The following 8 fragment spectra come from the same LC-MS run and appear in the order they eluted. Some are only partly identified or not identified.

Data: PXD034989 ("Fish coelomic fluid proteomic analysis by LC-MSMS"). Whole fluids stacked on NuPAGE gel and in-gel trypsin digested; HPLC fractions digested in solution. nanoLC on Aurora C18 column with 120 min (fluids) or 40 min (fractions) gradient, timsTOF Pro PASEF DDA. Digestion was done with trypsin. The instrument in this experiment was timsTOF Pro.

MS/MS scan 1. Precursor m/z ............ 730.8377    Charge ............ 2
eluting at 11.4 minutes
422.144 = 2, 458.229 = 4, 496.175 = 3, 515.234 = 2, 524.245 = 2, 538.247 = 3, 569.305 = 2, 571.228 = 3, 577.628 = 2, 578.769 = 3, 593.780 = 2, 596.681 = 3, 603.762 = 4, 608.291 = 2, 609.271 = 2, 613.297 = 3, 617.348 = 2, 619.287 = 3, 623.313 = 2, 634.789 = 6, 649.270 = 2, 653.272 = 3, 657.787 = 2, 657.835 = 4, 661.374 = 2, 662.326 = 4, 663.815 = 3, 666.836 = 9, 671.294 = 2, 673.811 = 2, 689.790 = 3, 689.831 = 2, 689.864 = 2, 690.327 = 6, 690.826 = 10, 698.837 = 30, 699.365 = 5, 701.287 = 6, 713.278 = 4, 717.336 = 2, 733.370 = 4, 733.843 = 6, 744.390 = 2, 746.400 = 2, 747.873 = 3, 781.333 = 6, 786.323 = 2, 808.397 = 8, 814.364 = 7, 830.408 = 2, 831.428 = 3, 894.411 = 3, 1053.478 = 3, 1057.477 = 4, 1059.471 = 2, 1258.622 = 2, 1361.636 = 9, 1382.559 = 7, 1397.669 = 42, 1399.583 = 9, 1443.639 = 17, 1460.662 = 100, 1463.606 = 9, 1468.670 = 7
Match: KQM[+15.9949]YLQMNNM[+15.9949]K
Est. probability: 0.75
Competing matches: KQM[+15.9949]YLQM[+15.9949]NNMK, probability 0.15
Localization is not certain.
Observed mass: 1459.661 Da
Ions assigned (first sequence):
422.144 = 2 ?, 458.229 = 4 ?, 496.175 = 3 ?, 515.234 = 2 ?, 524.245 = 2 ?, 538.247 = 3 ?, 569.305 = 2 ?, 571.228 = 3 ?, 577.628 = 2 ?, 578.769 = 3 ?, 593.780 = 2 ?, 596.681 = 3 ?, 603.762 = 4 ?, 608.291 = 2 ?, 609.271 = 2 ?, 613.297 = 3 ?, 617.348 = 2 ?, 619.287 = 3 ?, 623.313 = 2 ?, 634.789 = 6 ?, 649.270 = 2 b10-NH3^2, 653.272 = 3 y5, 657.787 = 2 b10^2, 657.835 = 4 ?, 661.374 = 2 ?, 662.326 = 4 b5-H2O, 663.815 = 3 ?, 666.836 = 9 ?, 671.294 = 2 ?, 673.811 = 2 ?, 689.790 = 3 ?, 689.831 = 2 ?, 689.864 = 2 ?, 690.327 = 6 ?, 690.826 = 10 ?, 698.837 = 30 prec-CH4SO^2, 699.365 = 5 ?, 701.287 = 6 ?, 713.278 = 4 ?, 717.336 = 2 y6-CH4SO, 733.370 = 4 ?, 733.843 = 6 ?, 744.390 = 2 ?, 746.400 = 2 ?, 747.873 = 3 ?, 781.333 = 6 y6, 786.323 = 2 ?, 808.397 = 8 b6, 814.364 = 7 ?, 830.408 = 2 ?, 831.428 = 3 ?, 894.411 = 3 y7, 1053.478 = 3 b8, 1057.477 = 4 y8, 1059.471 = 2 ?, 1258.622 = 2 ?, 1361.636 = 9 ?, 1382.559 = 7 ?, 1397.669 = 42 ?, 1399.583 = 9 ?, 1443.639 = 17 ?, 1460.662 = 100 prec, 1463.606 = 9 ?, 1468.670 = 7 ?

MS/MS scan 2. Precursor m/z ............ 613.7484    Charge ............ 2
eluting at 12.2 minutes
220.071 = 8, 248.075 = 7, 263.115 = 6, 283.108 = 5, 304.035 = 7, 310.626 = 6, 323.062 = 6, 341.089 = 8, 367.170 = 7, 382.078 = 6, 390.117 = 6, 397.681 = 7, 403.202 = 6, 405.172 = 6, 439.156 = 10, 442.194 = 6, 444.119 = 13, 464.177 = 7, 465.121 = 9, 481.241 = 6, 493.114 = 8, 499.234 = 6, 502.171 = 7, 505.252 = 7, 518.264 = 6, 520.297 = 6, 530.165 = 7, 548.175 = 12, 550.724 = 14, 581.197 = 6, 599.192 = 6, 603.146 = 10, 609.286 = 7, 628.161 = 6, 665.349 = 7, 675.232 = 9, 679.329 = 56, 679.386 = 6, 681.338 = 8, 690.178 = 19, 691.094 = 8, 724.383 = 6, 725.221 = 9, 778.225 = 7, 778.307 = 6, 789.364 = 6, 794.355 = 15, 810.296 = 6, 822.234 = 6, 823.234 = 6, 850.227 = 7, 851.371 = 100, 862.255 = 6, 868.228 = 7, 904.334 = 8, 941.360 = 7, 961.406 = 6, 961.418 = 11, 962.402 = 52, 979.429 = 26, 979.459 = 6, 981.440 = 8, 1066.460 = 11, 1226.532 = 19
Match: C[+57.0215]SQGDC[+57.0215]C[+57.0215]VLK
Est. probability: 0.99
Mods: carbamidomethylation on C1, carbamidomethylation on C6 and carbamidomethylation on C7; Molecular formula: C46H79N15O18S3; Precursor mass error: -5.5 ppm; Observed mass: 1225.482 Da
Ions assigned:
220.071 = 8 a2, 248.075 = 7 b2, 263.115 = 6 ?, 283.108 = 5 ?, 304.035 = 7 ?, 310.626 = 6 ?, 323.062 = 6 ?, 341.089 = 8 ?, 367.170 = 7 ?, 382.078 = 6 ?, 390.117 = 6 ?, 397.681 = 7 y6^2, 403.202 = 6 ?, 405.172 = 6 ?, 439.156 = 10 ?, 442.194 = 6 ?, 444.119 = 13 ?, 464.177 = 7 ?, 465.121 = 9 ?, 481.241 = 6 ?, 493.114 = 8 internal GDC[+57.0215]C[+57.0215], 499.234 = 6 ?, 502.171 = 7 ?, 505.252 = 7 ?, 518.264 = 6 ?, 520.297 = 6 ?, 530.165 = 7 b5-H2O, 548.175 = 12 b5, 550.724 = 14 ?, 581.197 = 6 ?, 599.192 = 6 ?, 603.146 = 10 ?, 609.286 = 7 ?, 628.161 = 6 ?, 665.349 = 7 ?, 675.232 = 9 ?, 679.329 = 56 y5, 679.386 = 6 ?, 681.338 = 8 ?, 690.178 = 19 ?, 691.094 = 8 ?, 724.383 = 6 ?, 725.221 = 9 ?, 778.225 = 7 ?, 778.307 = 6 ?, 789.364 = 6 ?, 794.355 = 15 y6, 810.296 = 6 ?, 822.234 = 6 ?, 823.234 = 6 ?, 850.227 = 7 b7-H2O, 851.371 = 100 y7, 862.255 = 6 ?, 868.228 = 7 b7, 904.334 = 8 ?, 941.360 = 7 ?, 961.406 = 6 ?, 961.418 = 11 y8-H2O, 962.402 = 52 y8-NH3, 979.429 = 26 y8, 979.459 = 6 ?, 981.440 = 8 ?, 1066.460 = 11 y9, 1226.532 = 19 ?

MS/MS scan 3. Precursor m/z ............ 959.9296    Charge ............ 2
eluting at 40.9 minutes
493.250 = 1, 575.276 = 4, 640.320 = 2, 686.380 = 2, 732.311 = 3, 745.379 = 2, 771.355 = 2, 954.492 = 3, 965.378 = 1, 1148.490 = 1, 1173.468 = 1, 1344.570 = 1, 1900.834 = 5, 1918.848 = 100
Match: INC[+57.0215]FDADEPGNPNSQIK
Est. probability: 0.60
Competing matches: something unlisted, probability 0.40
Observed mass: 1917.845 Da
Ions assigned:
493.250 = 1 ?, 575.276 = 4 ?, 640.320 = 2 ?, 686.380 = 2 y6, 732.311 = 3 ?, 745.379 = 2 ?, 771.355 = 2 ?, 954.492 = 3 y9, 965.378 = 1 b8, 1148.490 = 1 ?, 1173.468 = 1 ?, 1344.570 = 1 ?, 1900.834 = 5 ?, 1918.848 = 100 prec

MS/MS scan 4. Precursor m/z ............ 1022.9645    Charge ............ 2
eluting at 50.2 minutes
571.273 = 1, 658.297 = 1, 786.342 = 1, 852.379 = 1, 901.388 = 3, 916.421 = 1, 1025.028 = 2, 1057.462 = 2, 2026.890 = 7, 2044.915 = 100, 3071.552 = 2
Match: DVQDLSGSVSGVDNSHWDK
Est. probability: 0.90
Mods: none; Molecular formula: C85H129N25O34; Precursor mass error: +0.5 ppm; Observed mass: 2043.914 Da
Ions assigned:
571.273 = 1 b5, 658.297 = 1 b6, 786.342 = 1 y6, 852.379 = 1 ?, 901.388 = 3 y7, 916.421 = 1 ?, 1025.028 = 2 ?, 1057.462 = 2 y9, 2026.890 = 7 ?, 2044.915 = 100 prec, 3071.552 = 2 ?

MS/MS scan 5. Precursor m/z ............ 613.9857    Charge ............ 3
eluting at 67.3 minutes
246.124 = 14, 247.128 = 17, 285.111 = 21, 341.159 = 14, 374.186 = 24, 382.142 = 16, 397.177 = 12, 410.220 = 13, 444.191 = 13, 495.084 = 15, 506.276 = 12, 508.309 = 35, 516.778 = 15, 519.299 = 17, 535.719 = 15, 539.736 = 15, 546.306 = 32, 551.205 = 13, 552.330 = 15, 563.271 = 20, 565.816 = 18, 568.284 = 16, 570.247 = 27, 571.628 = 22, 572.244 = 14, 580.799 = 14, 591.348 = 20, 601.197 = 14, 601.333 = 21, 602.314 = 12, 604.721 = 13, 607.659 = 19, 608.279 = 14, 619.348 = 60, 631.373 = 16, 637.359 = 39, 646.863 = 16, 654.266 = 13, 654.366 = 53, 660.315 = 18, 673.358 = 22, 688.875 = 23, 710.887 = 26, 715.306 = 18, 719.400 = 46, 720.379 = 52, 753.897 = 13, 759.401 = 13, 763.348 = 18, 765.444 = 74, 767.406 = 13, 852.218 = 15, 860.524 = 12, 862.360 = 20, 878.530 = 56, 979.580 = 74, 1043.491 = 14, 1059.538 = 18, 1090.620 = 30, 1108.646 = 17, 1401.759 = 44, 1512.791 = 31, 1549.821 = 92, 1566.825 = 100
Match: C[+57.0215]LQETTQTLKEFLTK
Est. probability: 0.90
Mods: carbamidomethylation on C1; Molecular formula: C80H134N20O27S; Precursor mass error: -5.2 ppm; Observed mass: 1838.935 Da
Ions assigned:
246.124 = 14 a2, 247.128 = 17 ?, 285.111 = 21 ?, 341.159 = 14 ?, 374.186 = 24 a3, 382.142 = 16 ?, 397.177 = 12 ?, 410.220 = 13 ?, 444.191 = 13 ?, 495.084 = 15 ?, 506.276 = 12 ?, 508.309 = 35 y4, 516.778 = 15 ?, 519.299 = 17 ?, 535.719 = 15 ?, 539.736 = 15 ?, 546.306 = 32 ?, 551.205 = 13 ?, 552.330 = 15 ?, 563.271 = 20 ?, 565.816 = 18 ?, 568.284 = 16 ?, 570.247 = 27 ?, 571.628 = 22 ?, 572.244 = 14 ?, 580.799 = 14 ?, 591.348 = 20 ?, 601.197 = 14 ?, 601.333 = 21 ?, 602.314 = 12 b10^2, 604.721 = 13 ?, 607.659 = 19 ?, 608.279 = 14 ?, 619.348 = 60 y5-H2O, 631.373 = 16 ?, 637.359 = 39 y5, 646.863 = 16 y11-NH3^2, 654.266 = 13 ?, 654.366 = 53 ?, 660.315 = 18 ?, 673.358 = 22 ?, 688.875 = 23 ?, 710.887 = 26 y12-H2O^2, 715.306 = 18 b6-H2O, 719.400 = 46 ?, 720.379 = 52 ?, 753.897 = 13 ?, 759.401 = 13 ?, 763.348 = 18 ?, 765.444 = 74 y6, 767.406 = 13 ?, 852.218 = 15 ?, 860.524 = 12 y7-H2O, 862.360 = 20 ?, 878.530 = 56 y7, 979.580 = 74 y8, 1043.491 = 14 ?, 1059.538 = 18 ?, 1090.620 = 30 y9-NH3, 1108.646 = 17 ?, 1401.759 = 44 ?, 1512.791 = 31 ?, 1549.821 = 92 y13-NH3, 1566.825 = 100 y13

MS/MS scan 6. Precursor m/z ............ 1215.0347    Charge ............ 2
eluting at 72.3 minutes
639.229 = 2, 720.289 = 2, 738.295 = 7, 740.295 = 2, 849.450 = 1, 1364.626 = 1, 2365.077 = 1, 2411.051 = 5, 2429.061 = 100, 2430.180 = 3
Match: M[+15.9949]GTAMMVPTEDGDLDLTC[+57.0215]TNLK
Est. probability: 0.30
Competing matches: MGTAMM[+15.9949]VPTEDGDLDLTC[+57.0215]TNLK, probability 0.20; MGTAM[+15.9949]MVPTEDGDLDLTC[+57.0215]TNLK, probability 0.10; something unlisted, probability 0.40
Localization is not certain.
Observed mass: 2428.055 Da
Ions assigned (first sequence):
639.229 = 2 b6, 720.289 = 2 b7-H2O, 738.295 = 7 b7, 740.295 = 2 ?, 849.450 = 1 y7, 1364.626 = 1 y12, 2365.077 = 1 ?, 2411.051 = 5 ?, 2429.061 = 100 prec, 2430.180 = 3 ?

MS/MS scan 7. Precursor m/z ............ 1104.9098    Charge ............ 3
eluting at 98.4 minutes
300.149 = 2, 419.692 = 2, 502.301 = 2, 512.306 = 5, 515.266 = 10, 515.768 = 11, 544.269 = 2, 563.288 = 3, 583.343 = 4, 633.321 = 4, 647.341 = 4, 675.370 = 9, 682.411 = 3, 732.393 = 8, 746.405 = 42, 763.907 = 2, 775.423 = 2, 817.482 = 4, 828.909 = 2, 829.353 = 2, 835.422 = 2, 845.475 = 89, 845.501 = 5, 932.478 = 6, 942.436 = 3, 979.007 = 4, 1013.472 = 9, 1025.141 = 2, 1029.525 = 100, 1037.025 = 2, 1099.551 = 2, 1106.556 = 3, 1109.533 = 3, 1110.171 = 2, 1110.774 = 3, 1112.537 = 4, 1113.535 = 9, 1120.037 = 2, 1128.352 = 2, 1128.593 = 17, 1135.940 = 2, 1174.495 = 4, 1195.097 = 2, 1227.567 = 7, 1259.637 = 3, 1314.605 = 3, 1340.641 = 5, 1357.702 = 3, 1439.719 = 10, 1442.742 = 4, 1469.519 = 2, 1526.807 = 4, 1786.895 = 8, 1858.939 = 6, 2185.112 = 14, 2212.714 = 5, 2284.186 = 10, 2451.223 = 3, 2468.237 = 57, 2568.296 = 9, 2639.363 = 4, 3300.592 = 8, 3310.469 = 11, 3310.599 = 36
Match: VIVAEYAVPIQDC[+57.0215]TNIAVDIVPPSLEDMLK
Est. probability: 0.90
Mods: carbamidomethylation on C13; Molecular formula: C148H242N34O47S2; Precursor mass error: +1.3 ppm; Observed mass: 3311.708 Da
Ions assigned:
300.149 = 2 ?, 419.692 = 2 ?, 502.301 = 2 ?, 512.306 = 5 b5, 515.266 = 10 y9^2, 515.768 = 11 y9^2 isotope, 544.269 = 2 ?, 563.288 = 3 ?, 583.343 = 4 ?, 633.321 = 4 ?, 647.341 = 4 ?, 675.370 = 9 b6, 682.411 = 3 ?, 732.393 = 8 ?, 746.405 = 42 b7, 763.907 = 2 y14^2, 775.423 = 2 ?, 817.482 = 4 a8, 828.909 = 2 ?, 829.353 = 2 ?, 835.422 = 2 y7, 845.475 = 89 b8, 845.501 = 5 ?, 932.478 = 6 y8, 942.436 = 3 ?, 979.007 = 4 ?, 1013.472 = 9 ?, 1025.141 = 2 ?, 1029.525 = 100 y9, 1037.025 = 2 ?, 1099.551 = 2 ?, 1106.556 = 3 ?, 1109.533 = 3 ?, 1110.171 = 2 ?, 1110.774 = 3 ?, 1112.537 = 4 ?, 1113.535 = 9 ?, 1120.037 = 2 ?, 1128.352 = 2 ?, 1128.593 = 17 y10, 1135.940 = 2 ?, 1174.495 = 4 ?, 1195.097 = 2 ?, 1227.567 = 7 ?, 1259.637 = 3 ?, 1314.605 = 3 ?, 1340.641 = 5 ?, 1357.702 = 3 ?, 1439.719 = 10 ?, 1442.742 = 4 ?, 1469.519 = 2 ?, 1526.807 = 4 y14, 1786.895 = 8 b16, 1858.939 = 6 ?, 2185.112 = 14 b20, 2212.714 = 5 ?, 2284.186 = 10 b21, 2451.223 = 3 y22-NH3, 2468.237 = 57 y22, 2568.296 = 9 ?, 2639.363 = 4 ?, 3300.592 = 8 ?, 3310.469 = 11 ?, 3310.599 = 36 ?

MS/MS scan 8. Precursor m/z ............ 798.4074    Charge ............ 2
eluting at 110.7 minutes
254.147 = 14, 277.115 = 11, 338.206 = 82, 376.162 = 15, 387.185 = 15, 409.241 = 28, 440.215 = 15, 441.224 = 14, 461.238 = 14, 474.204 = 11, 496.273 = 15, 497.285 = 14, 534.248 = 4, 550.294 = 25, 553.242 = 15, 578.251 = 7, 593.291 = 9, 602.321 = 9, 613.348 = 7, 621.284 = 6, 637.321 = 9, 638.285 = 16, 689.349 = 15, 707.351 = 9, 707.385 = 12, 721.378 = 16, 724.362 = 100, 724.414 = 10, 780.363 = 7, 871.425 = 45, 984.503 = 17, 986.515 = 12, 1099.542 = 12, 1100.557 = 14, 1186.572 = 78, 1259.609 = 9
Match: QIPASDLFSSAAFGGK
Est. probability: 0.90
Mods: none; Molecular formula: C72H110N18O23; Precursor mass error: +0.7 ppm; Observed mass: 1594.800 Da
Ions assigned:
254.147 = 14 ?, 277.115 = 11 ?, 338.206 = 82 ?, 376.162 = 15 ?, 387.185 = 15 internal ASDL, 409.241 = 28 ?, 440.215 = 15 ?, 441.224 = 14 ?, 461.238 = 14 ?, 474.204 = 11 ?, 496.273 = 15 ?, 497.285 = 14 ?, 534.248 = 4 ?, 550.294 = 25 y6, 553.242 = 15 ?, 578.251 = 7 ?, 593.291 = 9 ?, 602.321 = 9 ?, 613.348 = 7 ?, 621.284 = 6 ?, 637.321 = 9 y7, 638.285 = 16 ?, 689.349 = 15 ?, 707.351 = 9 ?, 707.385 = 12 b7-H2O, 721.378 = 16 ?, 724.362 = 100 y8, 724.414 = 10 ?, 780.363 = 7 ?, 871.425 = 45 y9, 984.503 = 17 y10, 986.515 = 12 ?, 1099.542 = 12 y11, 1100.557 = 14 ?, 1186.572 = 78 y12, 1259.609 = 9 ?